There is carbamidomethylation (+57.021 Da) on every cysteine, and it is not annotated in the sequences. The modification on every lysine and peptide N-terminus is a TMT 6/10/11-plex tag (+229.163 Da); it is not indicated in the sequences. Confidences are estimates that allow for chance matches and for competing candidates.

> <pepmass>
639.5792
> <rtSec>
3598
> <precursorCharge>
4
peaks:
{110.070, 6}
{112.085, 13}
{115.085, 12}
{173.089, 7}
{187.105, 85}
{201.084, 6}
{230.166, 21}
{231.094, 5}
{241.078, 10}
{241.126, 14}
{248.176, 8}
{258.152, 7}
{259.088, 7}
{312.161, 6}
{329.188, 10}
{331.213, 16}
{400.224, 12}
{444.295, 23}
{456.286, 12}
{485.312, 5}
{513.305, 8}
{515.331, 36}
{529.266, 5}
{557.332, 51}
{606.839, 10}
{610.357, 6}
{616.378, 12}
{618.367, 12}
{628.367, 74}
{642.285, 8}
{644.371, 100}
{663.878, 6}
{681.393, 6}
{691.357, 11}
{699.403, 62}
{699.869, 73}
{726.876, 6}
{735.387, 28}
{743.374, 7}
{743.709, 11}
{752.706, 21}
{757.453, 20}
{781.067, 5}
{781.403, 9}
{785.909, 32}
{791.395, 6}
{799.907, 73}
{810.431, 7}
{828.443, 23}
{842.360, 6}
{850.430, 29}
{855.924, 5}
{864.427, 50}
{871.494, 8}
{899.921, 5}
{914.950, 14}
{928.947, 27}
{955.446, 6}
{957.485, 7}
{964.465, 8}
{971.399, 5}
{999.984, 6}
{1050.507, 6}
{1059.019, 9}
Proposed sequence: TLAEINANRADAEEEAATRIPA, 99%
Chemical formula: C104[13C]4H180N31[15N]O39; Monoisotopic mass: 2554.3190 Da; Precursor error: -12.2 ppm; Intensity explained: 81%; Bonds covered: 17 of 21; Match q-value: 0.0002; Order taken from the database: A7-R9, A10-D11, P21-A22
Peak identities: 644.371: b4 | 187.105: y2 | 628.367: y6 | 699.869: b11²⁺ | 799.907: b13²⁺ | 699.403: y7 | 557.332: y5 | 864.427: b14²⁺ | 515.331: b3 | 735.387: b12²⁺ | 928.947: b15²⁺ | 828.443: y8 | 444.295: b2 | 230.166: cleaved tag | 752.706: b19³⁺ | 757.453: b5 | 331.213: b1 | 112.085: imm. R-NH3 | 400.224: int(AATR) | 456.286: y4 | 616.378: a4 | 691.357: b11-NH3²⁺ | 241.078: int(EE-H2O) | 606.839: b9²⁺ | 329.188: int(ATR) | 964.465: b16²⁺ | 871.494: b6 | 810.431: y8-H2O | 258.152: int(TR) | 957.485: y9 | 173.089: int(AT) | 259.088: int(EE) | 610.357: y6-H2O | 999.984: b17²⁺ | 1050.507: b18²⁺ | 201.084: int(AE) | 791.395: b13-NH3²⁺ | 726.876: b12-NH3²⁺ | 681.393: y7-H2O | 231.094: int(EE-CO) | 899.921: y17²⁺

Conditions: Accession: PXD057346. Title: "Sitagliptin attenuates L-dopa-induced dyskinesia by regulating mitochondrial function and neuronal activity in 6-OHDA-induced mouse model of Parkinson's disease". The sample analysed here came from Mus musculus. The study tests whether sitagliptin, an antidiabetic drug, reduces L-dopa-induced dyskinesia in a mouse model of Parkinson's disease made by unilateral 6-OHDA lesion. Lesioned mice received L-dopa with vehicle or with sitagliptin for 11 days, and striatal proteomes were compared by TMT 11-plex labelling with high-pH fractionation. Enzyme used for proteolysis: trypsin. Spectra were acquired by HCD fragmentation; the instrument was Orbitrap Exploris 240.